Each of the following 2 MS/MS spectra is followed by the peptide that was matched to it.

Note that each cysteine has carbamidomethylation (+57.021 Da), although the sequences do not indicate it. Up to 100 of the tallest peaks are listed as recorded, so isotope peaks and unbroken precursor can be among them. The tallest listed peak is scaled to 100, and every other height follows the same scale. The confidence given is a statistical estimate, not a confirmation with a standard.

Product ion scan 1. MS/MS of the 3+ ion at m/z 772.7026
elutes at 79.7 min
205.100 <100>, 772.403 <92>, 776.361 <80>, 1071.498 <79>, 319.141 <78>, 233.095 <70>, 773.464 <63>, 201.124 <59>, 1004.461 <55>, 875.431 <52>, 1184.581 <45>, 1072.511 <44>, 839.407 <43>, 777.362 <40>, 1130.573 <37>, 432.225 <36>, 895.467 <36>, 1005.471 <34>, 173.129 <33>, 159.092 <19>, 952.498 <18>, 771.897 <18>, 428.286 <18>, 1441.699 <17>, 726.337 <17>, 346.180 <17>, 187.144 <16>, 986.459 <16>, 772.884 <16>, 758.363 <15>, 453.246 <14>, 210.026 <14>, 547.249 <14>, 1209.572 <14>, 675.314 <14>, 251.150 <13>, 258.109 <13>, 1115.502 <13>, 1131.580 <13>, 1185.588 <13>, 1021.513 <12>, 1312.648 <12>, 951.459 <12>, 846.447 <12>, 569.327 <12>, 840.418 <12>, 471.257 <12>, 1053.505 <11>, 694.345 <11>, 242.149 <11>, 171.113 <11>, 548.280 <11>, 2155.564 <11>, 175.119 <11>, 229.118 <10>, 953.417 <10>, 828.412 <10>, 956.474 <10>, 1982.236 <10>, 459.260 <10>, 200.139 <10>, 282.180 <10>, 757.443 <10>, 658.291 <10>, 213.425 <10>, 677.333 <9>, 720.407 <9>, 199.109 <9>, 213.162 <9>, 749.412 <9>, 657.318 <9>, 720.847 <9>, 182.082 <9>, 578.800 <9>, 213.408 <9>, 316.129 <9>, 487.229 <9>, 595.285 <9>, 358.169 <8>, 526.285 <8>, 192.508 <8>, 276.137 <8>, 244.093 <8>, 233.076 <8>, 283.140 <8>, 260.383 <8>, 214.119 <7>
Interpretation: TMLITHMQDLQEVTQDLHY (prob. 0.99)
Chemical formula: C100H158N26O33S2 | Matched intensity: 54% | Source protein: Septin-2 (SEPTIN2, Q15019)
Peaks accounted for: 205.10 = a2; 776.36 = y6; 1071.50 = b9; 319.14 = y2; 233.10 = b2; 201.12 = VT internal; 1004.46 = y8; 875.43 = y7; 1184.58 = b10; 777.36 = y6 isotope; 432.23 = y3; 1005.47 = y8 isotope; 173.13 = VT-CO internal; 1441.70 = b12; 346.18 = b3; 986.46 = y8-H2O; 758.36 = y6-H2O; 547.25 = y4; 675.31 = y5; 251.15 = LH internal; 258.11 = QE internal; 1115.50 = y9-NH3; 1185.59 = b10 isotope; 1312.65 = b11; 1053.51 = b9-H2O; 242.15 = LQ internal; 229.12 = DL internal; 828.41 = b7; 956.47 = b8; 459.26 = b4; 658.29 = y5-NH3; 182.08 = y1; 244.09 = QD internal

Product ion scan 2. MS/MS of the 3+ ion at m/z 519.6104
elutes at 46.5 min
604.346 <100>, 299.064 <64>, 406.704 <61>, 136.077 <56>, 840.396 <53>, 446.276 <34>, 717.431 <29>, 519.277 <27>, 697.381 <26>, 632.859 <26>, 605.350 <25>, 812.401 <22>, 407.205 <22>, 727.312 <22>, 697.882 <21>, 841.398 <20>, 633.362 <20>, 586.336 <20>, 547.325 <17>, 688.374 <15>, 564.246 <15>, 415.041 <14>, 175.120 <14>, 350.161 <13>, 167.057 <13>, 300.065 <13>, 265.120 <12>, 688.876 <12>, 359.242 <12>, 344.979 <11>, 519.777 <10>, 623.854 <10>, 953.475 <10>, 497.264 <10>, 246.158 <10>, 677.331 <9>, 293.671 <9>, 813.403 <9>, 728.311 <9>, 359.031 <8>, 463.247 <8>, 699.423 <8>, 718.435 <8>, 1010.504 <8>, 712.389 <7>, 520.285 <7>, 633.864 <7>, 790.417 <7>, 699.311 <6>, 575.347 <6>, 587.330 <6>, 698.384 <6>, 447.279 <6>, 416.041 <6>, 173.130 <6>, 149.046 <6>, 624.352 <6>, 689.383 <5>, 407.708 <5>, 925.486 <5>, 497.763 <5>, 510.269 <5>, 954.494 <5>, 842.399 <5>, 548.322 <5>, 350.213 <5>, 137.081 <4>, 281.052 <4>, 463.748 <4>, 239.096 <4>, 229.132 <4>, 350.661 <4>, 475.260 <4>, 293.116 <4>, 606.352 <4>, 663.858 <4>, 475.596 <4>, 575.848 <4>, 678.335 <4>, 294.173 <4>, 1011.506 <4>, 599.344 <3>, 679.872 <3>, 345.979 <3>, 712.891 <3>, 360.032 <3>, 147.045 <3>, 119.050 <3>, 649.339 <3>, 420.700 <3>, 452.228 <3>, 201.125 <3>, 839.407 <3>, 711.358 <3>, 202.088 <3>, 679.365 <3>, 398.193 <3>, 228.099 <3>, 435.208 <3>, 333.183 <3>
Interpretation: YEDRYLLGTSLAR (prob. 0.99)
Chemical formula: C69H109N19O22 | Matched intensity: 64% | Source protein: Argininosuccinate synthase (ASS1, P00966)
Peaks accounted for: 604.35 = y6; 136.08 = imm(Y); 840.40 = b6; 446.28 = y4; 717.43 = y7; 697.38 = y12++; 632.86 = y11++; 605.35 = y6 isotope; 812.40 = a6; 727.31 = b5; 697.88 = y12++ isotope; 841.40 = b6 isotope; 633.36 = y11++ isotope; 586.34 = y6-H2O; 547.33 = y5; 688.37 = y12-H2O++; 564.25 = b4; 175.12 = y1; 265.12 = a2; 688.88 = y12-H2O++ isotope; 359.24 = y3; 623.85 = y11-H2O++; 953.48 = b7; 246.16 = y2; 293.67 = y6-H2O++; 813.40 = a6 isotope; 728.31 = b5 isotope; 699.42 = y7-H2O; 718.44 = y7 isotope; 1010.50 = b8; 633.86 = y11++ 2nd isotope; 699.31 = a5; 575.35 = y10++; 698.38 = y12++ 2nd isotope; 447.28 = y4 isotope; 173.13 = SL-CO internal; 624.35 = y11-H2O++ isotope; 689.38 = y12-H2O++ 2nd isotope; 925.49 = a7; 842.40 = b6 2nd isotope; 350.21 = y7-H2O++; 137.08 = imm(Y) isotope; 229.13 = y2-NH3; 293.12 = b2; 606.35 = y6 2nd isotope; 575.85 = y10++ isotope; 294.17 = y6-H2O++ isotope; 1011.51 = b8 isotope; 420.70 = b6++; 201.13 = SL internal

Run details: Organism of origin: Homo sapiens. Fragmentation type: HCD.